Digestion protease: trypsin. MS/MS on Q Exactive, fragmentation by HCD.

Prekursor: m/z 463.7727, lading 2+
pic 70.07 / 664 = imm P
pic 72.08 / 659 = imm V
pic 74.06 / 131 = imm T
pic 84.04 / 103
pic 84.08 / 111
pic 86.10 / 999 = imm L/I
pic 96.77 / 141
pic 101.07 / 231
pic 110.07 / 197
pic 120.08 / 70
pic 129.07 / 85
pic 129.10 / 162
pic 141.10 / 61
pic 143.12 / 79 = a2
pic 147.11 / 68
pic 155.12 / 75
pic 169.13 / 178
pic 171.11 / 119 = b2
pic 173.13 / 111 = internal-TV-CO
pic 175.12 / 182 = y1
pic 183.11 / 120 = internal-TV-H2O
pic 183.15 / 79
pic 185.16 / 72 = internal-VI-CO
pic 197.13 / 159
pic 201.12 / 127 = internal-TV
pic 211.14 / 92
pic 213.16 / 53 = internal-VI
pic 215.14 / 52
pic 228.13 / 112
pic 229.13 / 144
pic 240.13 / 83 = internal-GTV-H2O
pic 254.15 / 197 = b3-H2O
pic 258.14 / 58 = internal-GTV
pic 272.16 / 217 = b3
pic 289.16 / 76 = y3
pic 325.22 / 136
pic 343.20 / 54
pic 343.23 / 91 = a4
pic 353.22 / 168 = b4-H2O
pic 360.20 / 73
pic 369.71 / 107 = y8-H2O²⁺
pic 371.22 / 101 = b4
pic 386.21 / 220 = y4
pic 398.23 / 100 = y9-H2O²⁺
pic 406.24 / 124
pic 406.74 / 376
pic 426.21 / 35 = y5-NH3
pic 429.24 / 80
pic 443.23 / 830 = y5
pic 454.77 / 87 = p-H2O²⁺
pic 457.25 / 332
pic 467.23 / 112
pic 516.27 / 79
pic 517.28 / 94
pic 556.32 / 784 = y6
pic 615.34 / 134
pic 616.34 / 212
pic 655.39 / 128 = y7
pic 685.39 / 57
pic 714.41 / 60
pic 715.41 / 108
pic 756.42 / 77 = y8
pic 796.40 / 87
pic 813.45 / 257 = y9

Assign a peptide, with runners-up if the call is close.
IGTVIGPGGR
Confidence: 0.99

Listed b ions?
b2, b3 and b4.

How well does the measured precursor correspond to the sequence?
The calculated m/z comes out at 463.7745, for an error of -4.0 ppm.

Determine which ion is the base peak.
m/z 86.10 represents imm L/I, namely the immonium ion of leucine or isoleucine.

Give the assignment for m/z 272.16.
The ion b3 gives the peak at m/z 272.16; it corresponds to the first 3 residues (IGT), charge 1+.